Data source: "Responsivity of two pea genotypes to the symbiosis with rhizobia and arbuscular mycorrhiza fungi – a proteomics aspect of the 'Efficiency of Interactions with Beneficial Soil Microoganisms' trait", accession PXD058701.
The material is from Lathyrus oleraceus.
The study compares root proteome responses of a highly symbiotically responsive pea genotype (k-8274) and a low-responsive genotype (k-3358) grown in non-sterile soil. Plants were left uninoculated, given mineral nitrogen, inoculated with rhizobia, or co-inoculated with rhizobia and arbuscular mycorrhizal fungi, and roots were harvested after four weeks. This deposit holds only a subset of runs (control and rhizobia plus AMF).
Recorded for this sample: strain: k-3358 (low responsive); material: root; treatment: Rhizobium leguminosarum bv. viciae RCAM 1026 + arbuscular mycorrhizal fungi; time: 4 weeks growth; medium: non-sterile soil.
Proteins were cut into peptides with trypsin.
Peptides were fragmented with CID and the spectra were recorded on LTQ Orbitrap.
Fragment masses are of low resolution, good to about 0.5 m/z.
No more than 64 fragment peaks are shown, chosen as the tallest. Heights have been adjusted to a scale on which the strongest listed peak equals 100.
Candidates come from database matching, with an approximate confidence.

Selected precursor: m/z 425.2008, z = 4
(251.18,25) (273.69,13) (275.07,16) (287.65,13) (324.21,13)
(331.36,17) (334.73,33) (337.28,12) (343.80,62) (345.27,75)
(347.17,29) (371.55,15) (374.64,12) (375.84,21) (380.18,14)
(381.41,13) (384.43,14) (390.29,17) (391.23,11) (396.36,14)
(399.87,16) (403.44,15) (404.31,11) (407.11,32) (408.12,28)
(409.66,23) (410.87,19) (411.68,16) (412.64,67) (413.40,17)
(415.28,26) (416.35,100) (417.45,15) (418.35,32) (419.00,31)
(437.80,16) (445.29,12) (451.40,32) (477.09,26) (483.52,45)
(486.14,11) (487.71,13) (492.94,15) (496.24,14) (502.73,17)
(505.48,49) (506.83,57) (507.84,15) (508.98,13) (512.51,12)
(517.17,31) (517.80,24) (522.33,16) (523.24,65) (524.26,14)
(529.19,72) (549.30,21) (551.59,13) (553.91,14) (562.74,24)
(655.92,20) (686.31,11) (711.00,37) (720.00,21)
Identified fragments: y3 at 347.17 | y5 at 549.30 | y6 at 686.31 | y6^2+ at 343.80 | y7^2+ at 412.64 | y8^2+ at 505.48 | y9^2+ at 562.74 | y11^2+ at 655.92 | y12^3+ at 483.52 | y13^3+ at 529.19 | b2 at 251.18 | b4 at 445.29 | b6^2+ at 345.27 | b8^2+ at 506.83 | b11^3+ at 451.40 | b12^2+ at 720.00
Best hit: IHHGEDWHHSDSIK
Confidence in the match: confident, 99%
Runners-up: none
PTMs: none | Calculated monoisotopic mass: 1696.7706 Da | Mass error: +2.0 ppm | Share of listed intensity explained: 39% | Bonds covered: 11 of 13 | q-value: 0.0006 | Protein match: Bet v I/Major latex protein domain-containing protein (KIW84_044611, A0A9D5AW54) | Taxon: Pisum sativum